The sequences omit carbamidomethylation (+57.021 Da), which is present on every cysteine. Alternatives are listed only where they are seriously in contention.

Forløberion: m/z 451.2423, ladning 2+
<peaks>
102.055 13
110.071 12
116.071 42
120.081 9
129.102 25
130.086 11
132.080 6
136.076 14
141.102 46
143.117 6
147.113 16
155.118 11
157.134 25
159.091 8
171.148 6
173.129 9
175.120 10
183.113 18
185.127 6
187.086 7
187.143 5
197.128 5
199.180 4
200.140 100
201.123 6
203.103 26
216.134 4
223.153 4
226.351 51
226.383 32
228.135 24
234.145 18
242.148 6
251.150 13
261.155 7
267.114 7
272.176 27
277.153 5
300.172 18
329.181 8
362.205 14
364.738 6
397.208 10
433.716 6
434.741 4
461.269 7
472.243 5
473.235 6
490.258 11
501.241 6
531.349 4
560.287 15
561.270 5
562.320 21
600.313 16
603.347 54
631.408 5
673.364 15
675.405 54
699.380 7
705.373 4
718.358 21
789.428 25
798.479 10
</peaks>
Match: HLSYVVSP
How sure: 90%
Modified residues: none
Chemical formula: C42H64N10O12
Calculated monoisotopic mass: 900.4705 Da
Precursor error: -0.5 ppm
Bonds covered: 5 of 7
Protein match: ERBB receptor feedback inhibitor 1 (ERRFI1, Q9UJM3)
Residues: 455-462
Protein's organism: Homo sapiens
Measured neutral mass: 900.470 Da
Residues the ladder does not order: H1-L2, S3-Y4
Assignments:
110.071	H immonium
116.071	y(1)
136.076	Y immonium
203.103	y(2)
223.153	a(2)
251.150	b(2)
501.241	b(4)
600.313	b(5)
699.380	b(6)

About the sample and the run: The sample was taken from Homo sapiens. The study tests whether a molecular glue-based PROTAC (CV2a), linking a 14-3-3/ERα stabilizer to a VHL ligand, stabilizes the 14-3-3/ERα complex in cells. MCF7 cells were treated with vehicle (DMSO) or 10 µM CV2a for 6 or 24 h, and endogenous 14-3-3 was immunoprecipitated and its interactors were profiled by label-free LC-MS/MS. The digest was prepared with trypsin. Measured on Orbitrap Exploris 480 (HCD).